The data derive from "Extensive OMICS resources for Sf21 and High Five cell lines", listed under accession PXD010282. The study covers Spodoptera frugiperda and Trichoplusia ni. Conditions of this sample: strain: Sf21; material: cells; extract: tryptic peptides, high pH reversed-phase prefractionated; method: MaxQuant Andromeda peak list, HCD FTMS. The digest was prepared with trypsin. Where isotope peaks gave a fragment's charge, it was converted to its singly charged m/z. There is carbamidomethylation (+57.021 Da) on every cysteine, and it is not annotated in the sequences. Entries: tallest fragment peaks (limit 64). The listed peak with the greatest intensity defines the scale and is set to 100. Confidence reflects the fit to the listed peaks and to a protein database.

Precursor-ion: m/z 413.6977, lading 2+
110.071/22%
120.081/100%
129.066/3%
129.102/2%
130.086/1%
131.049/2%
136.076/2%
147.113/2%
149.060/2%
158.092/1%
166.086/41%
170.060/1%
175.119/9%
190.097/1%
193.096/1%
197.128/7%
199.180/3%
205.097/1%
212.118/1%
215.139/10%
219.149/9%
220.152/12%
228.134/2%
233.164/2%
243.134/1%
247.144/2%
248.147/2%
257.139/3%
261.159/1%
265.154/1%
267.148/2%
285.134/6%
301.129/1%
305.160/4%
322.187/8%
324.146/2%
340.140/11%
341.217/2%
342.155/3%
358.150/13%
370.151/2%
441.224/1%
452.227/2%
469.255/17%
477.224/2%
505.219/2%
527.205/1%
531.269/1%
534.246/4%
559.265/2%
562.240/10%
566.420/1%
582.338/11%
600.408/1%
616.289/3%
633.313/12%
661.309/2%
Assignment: GYHFGVF, 80%
Precursor neutral mass: 825.381 Da
Peak identities: immonium H (110.071), immonium F (120.081), immonium Y (136.076), y1 (166.086), a2 (193.096), int(FG) (205.097), y2-H2O (247.144), int(HF-CO) (257.139), y2 (265.154), int(HF) (285.134), int(YH) (301.129), b3-H2O (340.140), int(HFG) (342.155), b3 (358.150), int(HFGV) (441.224), a4 (477.224), b4 (505.219), a5 (534.246), b5 (562.240), a6 (633.313), b6 (661.309)